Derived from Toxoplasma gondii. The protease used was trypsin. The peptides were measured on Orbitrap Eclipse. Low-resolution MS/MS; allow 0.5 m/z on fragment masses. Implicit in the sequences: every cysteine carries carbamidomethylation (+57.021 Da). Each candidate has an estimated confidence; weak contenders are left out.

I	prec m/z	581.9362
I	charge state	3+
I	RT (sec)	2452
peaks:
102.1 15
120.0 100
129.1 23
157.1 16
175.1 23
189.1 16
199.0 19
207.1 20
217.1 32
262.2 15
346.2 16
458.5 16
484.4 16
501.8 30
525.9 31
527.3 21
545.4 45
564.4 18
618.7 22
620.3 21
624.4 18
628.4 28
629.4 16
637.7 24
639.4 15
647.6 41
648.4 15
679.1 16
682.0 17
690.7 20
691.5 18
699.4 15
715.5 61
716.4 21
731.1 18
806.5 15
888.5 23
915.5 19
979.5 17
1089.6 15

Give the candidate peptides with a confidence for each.
ESFSGFSSSLSTHQSR
Probability correct: 0.99

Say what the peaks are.
| m/z | ion |
|---|---|
| 175.1 | y1 |
| 262.2 | y2 |
| 527.3 | y4 |
| 628.4 | y5 |
| 715.5 | y6 |
| 915.5 | y8 |
| 458.5 | y8²⁺ |
| 501.8 | y9²⁺ |
| 1089.6 | y10 |
| 545.4 | y10²⁺ |
| 618.7 | y11²⁺ |
| 647.6 | y12²⁺ |
| 690.7 | y13²⁺ |
| 217.1 | b2 |
| 157.1 | y1-H2O |
| 682.0 | y13-H2O²⁺ |
| 199.0 | b2-H2O |
| 346.2 | b3-H2O |
| 102.1 | a1 |
| 189.1 | a2 |
| 120.0 | immonium F |
| 716.4 | y6 13C |

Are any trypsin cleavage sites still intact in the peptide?
No missed cleavages.

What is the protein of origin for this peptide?
Nucleoporin FG repeat region protein (TGME49_306560, A0A125YIF1), residues 230 to 245.